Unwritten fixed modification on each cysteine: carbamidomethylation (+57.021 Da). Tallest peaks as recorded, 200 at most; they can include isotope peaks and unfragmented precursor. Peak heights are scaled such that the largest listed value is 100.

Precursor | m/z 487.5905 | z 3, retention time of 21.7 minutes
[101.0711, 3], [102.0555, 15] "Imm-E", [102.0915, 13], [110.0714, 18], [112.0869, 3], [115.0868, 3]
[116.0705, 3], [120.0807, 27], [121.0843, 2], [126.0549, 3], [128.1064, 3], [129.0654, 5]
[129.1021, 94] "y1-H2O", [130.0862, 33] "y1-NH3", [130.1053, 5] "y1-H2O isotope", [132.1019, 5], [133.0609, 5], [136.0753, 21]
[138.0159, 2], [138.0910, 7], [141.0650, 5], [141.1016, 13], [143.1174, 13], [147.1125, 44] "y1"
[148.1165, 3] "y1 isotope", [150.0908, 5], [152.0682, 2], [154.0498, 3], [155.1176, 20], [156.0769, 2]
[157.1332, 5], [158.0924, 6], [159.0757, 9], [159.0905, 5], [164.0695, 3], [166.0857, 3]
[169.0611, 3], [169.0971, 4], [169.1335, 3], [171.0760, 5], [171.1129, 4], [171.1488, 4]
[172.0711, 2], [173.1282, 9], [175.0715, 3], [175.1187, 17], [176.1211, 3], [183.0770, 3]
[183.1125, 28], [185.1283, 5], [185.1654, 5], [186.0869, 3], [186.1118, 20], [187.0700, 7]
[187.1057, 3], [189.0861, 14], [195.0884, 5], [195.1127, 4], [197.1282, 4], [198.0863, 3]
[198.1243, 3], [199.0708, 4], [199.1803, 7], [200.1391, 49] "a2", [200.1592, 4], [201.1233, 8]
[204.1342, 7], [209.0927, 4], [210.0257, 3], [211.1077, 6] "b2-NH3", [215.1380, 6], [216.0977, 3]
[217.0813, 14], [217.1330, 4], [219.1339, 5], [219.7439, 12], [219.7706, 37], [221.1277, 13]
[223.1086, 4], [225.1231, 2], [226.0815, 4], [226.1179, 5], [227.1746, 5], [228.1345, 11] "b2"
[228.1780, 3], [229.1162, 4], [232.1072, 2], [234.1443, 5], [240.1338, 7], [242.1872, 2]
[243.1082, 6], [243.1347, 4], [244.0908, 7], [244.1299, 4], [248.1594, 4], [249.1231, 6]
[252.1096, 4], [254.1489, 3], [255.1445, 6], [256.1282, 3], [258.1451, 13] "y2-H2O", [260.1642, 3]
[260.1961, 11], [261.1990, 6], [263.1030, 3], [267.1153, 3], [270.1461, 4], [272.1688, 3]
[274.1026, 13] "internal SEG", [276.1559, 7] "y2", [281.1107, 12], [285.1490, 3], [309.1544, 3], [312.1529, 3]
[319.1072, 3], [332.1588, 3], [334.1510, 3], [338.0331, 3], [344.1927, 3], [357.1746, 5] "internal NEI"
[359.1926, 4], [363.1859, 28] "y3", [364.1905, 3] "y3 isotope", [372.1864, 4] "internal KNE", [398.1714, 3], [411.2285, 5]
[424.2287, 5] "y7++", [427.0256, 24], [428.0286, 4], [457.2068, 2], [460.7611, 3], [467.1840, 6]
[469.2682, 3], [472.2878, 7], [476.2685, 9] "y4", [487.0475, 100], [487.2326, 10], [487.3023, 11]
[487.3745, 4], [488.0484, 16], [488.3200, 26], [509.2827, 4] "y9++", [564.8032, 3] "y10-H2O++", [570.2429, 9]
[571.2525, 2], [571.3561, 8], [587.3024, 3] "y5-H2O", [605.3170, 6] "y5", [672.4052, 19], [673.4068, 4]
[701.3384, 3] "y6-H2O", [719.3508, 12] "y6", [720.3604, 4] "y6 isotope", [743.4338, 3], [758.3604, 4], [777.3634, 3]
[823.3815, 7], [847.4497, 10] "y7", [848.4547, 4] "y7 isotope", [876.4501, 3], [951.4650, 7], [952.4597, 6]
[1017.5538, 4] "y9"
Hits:
1. NLSEGIKNEISEK (secure, 99%)
Elemental formula: C61H105N17O24
Calculated monoisotopic mass: 1459.7518 Da
Error: -1.5 ppm
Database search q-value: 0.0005
Protein match: 26S protease regulatory subunit 8, putative (PF3D7_1248900, Q8I4U5)
Location: 12-24
Taxon: Plasmodium falciparum
Order not fixed by the main ion series: N1-L2, S3-E4, G5-I6

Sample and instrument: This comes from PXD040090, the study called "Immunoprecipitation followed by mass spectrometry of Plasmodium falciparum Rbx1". In terms of species, the sample is from Plasmodium falciparum 3D7. Proteolytic enzyme: trypsin. Precursors were fragmented using HCD; instrument: Q Exactive HF.